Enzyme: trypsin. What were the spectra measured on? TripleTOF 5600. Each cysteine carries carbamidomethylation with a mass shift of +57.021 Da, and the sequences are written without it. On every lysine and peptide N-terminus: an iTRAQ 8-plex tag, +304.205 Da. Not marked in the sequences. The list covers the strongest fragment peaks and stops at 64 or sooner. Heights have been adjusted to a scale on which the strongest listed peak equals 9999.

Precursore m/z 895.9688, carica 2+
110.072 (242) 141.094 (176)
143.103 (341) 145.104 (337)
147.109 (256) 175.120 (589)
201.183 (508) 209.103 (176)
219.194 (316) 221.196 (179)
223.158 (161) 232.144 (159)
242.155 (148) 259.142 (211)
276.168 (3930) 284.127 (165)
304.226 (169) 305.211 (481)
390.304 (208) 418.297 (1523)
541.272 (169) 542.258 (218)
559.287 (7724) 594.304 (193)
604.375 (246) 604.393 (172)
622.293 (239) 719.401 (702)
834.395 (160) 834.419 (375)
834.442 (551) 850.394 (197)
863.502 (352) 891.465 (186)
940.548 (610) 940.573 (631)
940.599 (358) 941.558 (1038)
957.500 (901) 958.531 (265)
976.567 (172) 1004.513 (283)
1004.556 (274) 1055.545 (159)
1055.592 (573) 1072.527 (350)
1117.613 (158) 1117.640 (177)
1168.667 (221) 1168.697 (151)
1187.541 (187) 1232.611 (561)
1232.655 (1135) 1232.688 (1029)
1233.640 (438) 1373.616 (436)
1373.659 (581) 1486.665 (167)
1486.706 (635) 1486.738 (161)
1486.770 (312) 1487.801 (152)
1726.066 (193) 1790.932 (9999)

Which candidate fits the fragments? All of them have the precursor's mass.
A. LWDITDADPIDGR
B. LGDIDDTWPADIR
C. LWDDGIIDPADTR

Chosen: C (LWDDGIIDPADTR).

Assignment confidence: secure, 99%
Ion assignments:
* 175.120 = y1
* 259.142 = y2-NH3
* 276.168 = y2
* 284.127 = internal DPA
* 305.211 = intact tag
* 390.304 = a1
* 418.297 = b1
* 541.272 = y5-H2O
* 542.258 = y5-NH3
* 559.287 = y5
* 604.375 = b2
* 719.401 = b3
* 834.419 = b4
* 891.465 = b5
* 957.500 = y9
* 1072.527 = y10
* 1117.613 = b7
* 1187.541 = y11
* 1232.655 = b8
* 1373.616 = y12
* 1790.932 = precursor